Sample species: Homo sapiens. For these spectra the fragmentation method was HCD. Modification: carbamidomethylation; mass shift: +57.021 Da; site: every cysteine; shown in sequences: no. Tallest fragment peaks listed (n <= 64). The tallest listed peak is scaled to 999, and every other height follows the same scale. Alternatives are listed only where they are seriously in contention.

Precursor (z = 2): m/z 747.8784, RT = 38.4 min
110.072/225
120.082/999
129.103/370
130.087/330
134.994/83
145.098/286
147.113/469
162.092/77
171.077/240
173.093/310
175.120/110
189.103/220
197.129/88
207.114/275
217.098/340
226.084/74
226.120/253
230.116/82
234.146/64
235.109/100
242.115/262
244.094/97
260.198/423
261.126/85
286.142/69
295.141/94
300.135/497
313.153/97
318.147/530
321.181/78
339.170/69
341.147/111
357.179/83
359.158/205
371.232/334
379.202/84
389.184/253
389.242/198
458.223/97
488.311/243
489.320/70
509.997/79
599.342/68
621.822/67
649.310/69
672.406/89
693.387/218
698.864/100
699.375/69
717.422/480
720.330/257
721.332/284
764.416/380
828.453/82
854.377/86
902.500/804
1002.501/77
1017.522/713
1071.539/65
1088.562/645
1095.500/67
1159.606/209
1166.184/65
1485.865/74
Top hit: FSTAADGQTQVEIK
Estimated confidence: almost certain
Modifications: none | Elemental formula: C64H103N17O24 | Theoretical neutral mass: 1493.7362 Da | Error: +4.1 ppm | Matched intensity: 65% | Protein: Stress-70 protein, mitochondrial (HSPA9, P38646) | Residues: 472-485 | Taxon: Homo sapiens | Precursor neutral mass: 1493.742 Da | Order not fixed by the main ion series: F1-S2, G7-Q8, T9-Q10
Peak labels: [(147.113, "y1"), (260.198, "y2"), (389.242, "y3"), (488.311, "y4"), (717.422, "y6"), (902.500, "y8"), (1017.522, "y9"), (1088.562, "y10"), (1159.606, "y11"), (235.109, "b2"), (129.103, "y1-18"), (130.087, "y1-17"), (371.232, "y3-18"), (599.342, "y5-17"), (828.453, "y7-17"), (1071.539, "y10-17"), (621.822, "y12-18^2"), (217.098, "b2-18"), (318.147, "b3-18"), (389.184, "b4-18"), (207.114, "a2"), (145.098, "internal-TA-28"), (173.093, "internal-TA"), (230.116, "internal-QT"), (244.094, "internal-ADG"), (339.170, "internal-QVE-18"), (357.179, "internal-QVE"), (359.158, "internal-TAAD"), (120.082, "F immonium")]